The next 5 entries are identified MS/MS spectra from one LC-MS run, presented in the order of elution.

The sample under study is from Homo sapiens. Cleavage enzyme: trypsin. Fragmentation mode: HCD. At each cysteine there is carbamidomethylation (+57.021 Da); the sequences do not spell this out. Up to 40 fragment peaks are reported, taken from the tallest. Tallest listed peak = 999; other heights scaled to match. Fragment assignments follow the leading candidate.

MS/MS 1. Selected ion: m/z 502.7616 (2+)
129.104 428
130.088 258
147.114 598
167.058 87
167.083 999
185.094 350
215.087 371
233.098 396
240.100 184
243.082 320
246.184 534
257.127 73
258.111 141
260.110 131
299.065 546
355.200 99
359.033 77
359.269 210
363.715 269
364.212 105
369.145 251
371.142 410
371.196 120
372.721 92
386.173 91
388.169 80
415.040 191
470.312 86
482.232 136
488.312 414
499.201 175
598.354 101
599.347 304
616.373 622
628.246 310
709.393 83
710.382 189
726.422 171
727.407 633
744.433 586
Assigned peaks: 147.114 -> y1 | 246.184 -> y2 | 359.269 -> y3 | 488.312 -> y4 | 616.373 -> y5 | 744.433 -> y6 | 372.721 -> y6^2+ | 129.104 -> y1-18 | 130.088 -> y1-17 | 599.347 -> y5-17 | 726.422 -> y6-18 | 727.407 -> y6-17 | 363.715 -> y6-18^2+ | 243.082 -> b2-18 | 371.142 -> b3-18 | 499.201 -> b4-18 | 628.246 -> b5-18 | 233.098 -> a2 | 240.100 -> int(QE-18) | 257.127 -> int(QQ) | 258.111 -> int(QE) | 260.110 -> int(MQ) | 371.196 -> int(QEI) | 386.173 -> int(QQE) | 388.169 -> int(MQQ)
Putative peptide: EMQQEIVK [very strong, 99%]
Mods: none
Theoretical neutral mass: 1003.5008 Da
Precursor neutral mass: 1003.509 Da

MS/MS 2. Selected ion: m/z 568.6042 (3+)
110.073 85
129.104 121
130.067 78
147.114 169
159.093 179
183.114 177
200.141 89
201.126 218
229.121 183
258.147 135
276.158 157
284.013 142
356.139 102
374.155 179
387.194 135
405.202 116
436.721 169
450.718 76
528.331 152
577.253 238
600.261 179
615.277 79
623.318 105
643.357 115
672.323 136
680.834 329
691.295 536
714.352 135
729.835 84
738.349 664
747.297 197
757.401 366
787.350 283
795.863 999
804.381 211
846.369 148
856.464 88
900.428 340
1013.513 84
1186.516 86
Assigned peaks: 147.114 -> y1 | 276.158 -> y2 | 405.202 -> y3 | 577.253 -> y5 | 691.295 -> y6 | 804.381 -> y7 | 623.318 -> y10^2+ | 680.834 -> y11^2+ | 738.349 -> y12^2+ | 795.863 -> y13^2+ | 229.121 -> b2 | 615.277 -> b5 | 714.352 -> b6 | 900.428 -> b7 | 450.718 -> b7^2+ | 1013.513 -> b8 | 129.104 -> y1-18 | 258.147 -> y2-18 | 130.067 -> y2-17^2+ | 387.194 -> y3-18 | 787.350 -> y7-17 | 672.323 -> y11-17^2+ | 729.835 -> y12-17^2+ | 201.126 -> a2 | 159.093 -> immonium W
Putative peptide: LDDDRVWLNGDEEK [very strong, 99%]
Mods: none
Theoretical neutral mass: 1702.7798 Da
Precursor neutral mass: 1702.791 Da

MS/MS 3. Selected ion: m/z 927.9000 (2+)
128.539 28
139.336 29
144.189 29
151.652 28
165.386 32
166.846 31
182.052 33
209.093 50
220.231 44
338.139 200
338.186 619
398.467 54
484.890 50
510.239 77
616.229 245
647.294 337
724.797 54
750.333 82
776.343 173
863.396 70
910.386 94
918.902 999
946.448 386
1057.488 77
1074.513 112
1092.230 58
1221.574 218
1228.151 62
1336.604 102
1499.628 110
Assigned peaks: 338.186 -> y2 | 510.239 -> y4 | 647.294 -> y5 | 776.343 -> y6 | 946.448 -> y8 | 1074.513 -> y9 | 1221.574 -> y10 | 1336.604 -> y11 | 750.333 -> y12^2+ | 863.396 -> y14^2+ | 1057.488 -> y9-17 | 209.093 -> b2-18 | 338.139 -> b3-18 | 616.229 -> b5-18 | 1499.628 -> b13-18 | 918.902 -> p-18^2+
Putative peptide: EPEYDFQGLEHGDYR [strong, 90%]
Mods: none
Theoretical neutral mass: 1853.7857 Da
Precursor neutral mass: 1853.785 Da

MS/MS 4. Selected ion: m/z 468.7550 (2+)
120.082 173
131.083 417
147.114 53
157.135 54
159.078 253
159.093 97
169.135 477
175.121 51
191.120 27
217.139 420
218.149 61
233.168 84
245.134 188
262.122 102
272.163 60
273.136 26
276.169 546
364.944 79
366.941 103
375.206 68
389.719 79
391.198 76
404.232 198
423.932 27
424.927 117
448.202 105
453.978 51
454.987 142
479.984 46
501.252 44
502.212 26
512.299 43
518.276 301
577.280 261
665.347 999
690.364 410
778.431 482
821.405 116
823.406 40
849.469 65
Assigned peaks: 147.114 -> y1 | 218.149 -> y2 | 404.232 -> y3 | 518.276 -> y4 | 665.347 -> y5 | 778.431 -> y6 | 389.719 -> y6^2+ | 849.469 -> y7 | 159.078 -> b2 | 272.163 -> b3 | 501.252 -> y4-17 | 131.083 -> a2 | 262.122 -> int(FN) | 375.206 -> int(IFN) | 448.202 -> int(FNW) | 120.082 -> immonium F | 159.093 -> immonium W
Putative peptide: SAIFNWAK [very strong, 99%]
Mods: none
Theoretical neutral mass: 935.4865 Da
Precursor neutral mass: 935.495 Da

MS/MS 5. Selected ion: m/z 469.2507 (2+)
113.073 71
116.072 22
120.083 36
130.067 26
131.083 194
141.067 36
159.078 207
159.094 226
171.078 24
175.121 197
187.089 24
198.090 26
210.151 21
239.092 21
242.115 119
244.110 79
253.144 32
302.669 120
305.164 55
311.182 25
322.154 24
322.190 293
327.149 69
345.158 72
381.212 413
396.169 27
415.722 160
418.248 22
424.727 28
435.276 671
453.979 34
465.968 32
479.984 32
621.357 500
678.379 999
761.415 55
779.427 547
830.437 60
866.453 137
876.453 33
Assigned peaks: 175.121 -> y1 | 322.190 -> y2 | 435.276 -> y3 | 621.357 -> y4 | 311.182 -> y4^2+ | 678.379 -> y5 | 779.427 -> y6 | 866.453 -> y7 | 159.078 -> b2 | 305.164 -> y2-17 | 418.248 -> y3-17 | 302.669 -> y4-17^2+ | 761.415 -> y6-18 | 381.212 -> y6-18^2+ | 424.727 -> y7-18^2+ | 141.067 -> b2-18 | 242.115 -> b3-18 | 131.083 -> a2 | 244.110 -> int(GW) | 327.149 -> int(TGW-18) | 345.158 -> int(TGW) | 120.083 -> immonium F | 159.094 -> immonium W
Putative peptide: ASTGWLFR [very strong, 99%]
Mods: none
Theoretical neutral mass: 936.4818 Da
Precursor neutral mass: 936.487 Da